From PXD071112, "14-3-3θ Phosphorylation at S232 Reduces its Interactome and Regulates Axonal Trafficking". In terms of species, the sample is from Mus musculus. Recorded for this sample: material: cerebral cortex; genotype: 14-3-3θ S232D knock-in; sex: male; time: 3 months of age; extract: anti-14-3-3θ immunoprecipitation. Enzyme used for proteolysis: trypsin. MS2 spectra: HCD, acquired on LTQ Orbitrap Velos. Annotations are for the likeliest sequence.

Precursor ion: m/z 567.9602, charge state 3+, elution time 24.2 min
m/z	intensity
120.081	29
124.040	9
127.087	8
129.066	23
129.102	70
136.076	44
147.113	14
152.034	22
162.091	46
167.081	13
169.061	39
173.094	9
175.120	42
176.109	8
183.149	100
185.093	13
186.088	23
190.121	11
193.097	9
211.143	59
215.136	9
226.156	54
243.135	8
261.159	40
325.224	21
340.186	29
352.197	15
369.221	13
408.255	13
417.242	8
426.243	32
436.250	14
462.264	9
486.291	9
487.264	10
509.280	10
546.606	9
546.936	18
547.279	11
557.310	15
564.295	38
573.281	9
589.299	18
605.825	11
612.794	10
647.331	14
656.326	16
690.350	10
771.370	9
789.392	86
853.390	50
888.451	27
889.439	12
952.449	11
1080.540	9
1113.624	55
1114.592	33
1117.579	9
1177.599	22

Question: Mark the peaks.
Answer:
- imm. Y, 136.076
- b2-NH3, 169.061
- y1, 175.120
- b2, 186.088
- int(PKV), 325.224
- int(PLE), 340.186
- y3-NH3, 352.197
- y3, 369.221
- y4, 426.243
- b10 2+, 557.310
- y10 2+, 589.299
- y7, 853.390
- y8, 952.449
- y9, 1080.540
- y10, 1177.599

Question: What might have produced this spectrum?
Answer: GQPLEPKVYTM[Dioxidation]GPPR (prob. 90%)

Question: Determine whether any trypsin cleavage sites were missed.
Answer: Missed sites: 1, after K7.

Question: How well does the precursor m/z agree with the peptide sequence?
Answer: The expected m/z is 567.9591, making the error +1.9 ppm.

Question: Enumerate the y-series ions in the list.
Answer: y1, y3, y4, y7, y8, y9 and y10.